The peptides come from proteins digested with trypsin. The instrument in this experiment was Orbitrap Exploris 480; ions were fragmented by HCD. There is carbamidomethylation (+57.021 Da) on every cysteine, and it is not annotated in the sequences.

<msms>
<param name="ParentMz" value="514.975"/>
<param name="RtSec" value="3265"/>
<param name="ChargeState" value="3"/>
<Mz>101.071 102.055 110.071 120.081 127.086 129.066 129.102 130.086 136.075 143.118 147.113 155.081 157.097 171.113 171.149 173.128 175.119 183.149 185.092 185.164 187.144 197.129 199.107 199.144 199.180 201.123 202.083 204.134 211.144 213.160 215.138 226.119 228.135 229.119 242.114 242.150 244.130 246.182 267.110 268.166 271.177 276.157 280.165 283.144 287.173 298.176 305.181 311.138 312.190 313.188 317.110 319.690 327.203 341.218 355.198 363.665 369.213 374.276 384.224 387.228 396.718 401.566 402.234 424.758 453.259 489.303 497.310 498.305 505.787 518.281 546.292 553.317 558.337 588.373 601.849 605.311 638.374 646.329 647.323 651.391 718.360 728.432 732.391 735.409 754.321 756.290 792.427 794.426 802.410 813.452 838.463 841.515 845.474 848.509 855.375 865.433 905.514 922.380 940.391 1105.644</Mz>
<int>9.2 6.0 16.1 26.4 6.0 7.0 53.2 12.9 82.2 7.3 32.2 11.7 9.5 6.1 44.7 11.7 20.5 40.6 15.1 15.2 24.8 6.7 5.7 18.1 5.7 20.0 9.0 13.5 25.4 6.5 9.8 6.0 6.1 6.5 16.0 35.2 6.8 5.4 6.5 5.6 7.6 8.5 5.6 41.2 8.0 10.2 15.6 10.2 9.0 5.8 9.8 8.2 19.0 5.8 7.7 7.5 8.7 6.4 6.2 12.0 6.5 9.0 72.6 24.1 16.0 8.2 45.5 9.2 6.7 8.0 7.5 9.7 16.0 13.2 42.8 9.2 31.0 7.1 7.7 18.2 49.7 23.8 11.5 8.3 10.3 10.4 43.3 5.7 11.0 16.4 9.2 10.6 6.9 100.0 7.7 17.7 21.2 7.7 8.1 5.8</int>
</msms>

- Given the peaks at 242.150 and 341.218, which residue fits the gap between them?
  Peak-to-peak difference 99.068; matches valine (V), residue mass 99.068.

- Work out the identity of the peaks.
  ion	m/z
y1	175.119
y5	638.374
y5 2+	319.690
y7	848.509
y7 2+	424.758
y10 2+	558.337
y11 2+	601.849
y12 2+	651.391
b2	129.066
b3	242.150
b4	341.218
a2	101.071
VSG-H2O internal	226.119
SGP internal	242.114
VSG internal	244.130
GPI internal	268.166
LPT internal	312.190
SGPI internal	355.198
immonium H	110.071

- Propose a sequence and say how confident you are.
  GAIVSGPIPLPTHKR, probability 99%

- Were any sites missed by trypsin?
  1, on the C-terminal side of K14.

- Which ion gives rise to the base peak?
  The peak at m/z 848.509 is y7: the last 7 residues (PLPTHKR), charge 1+.

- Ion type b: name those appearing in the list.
  b2, b3 and b4.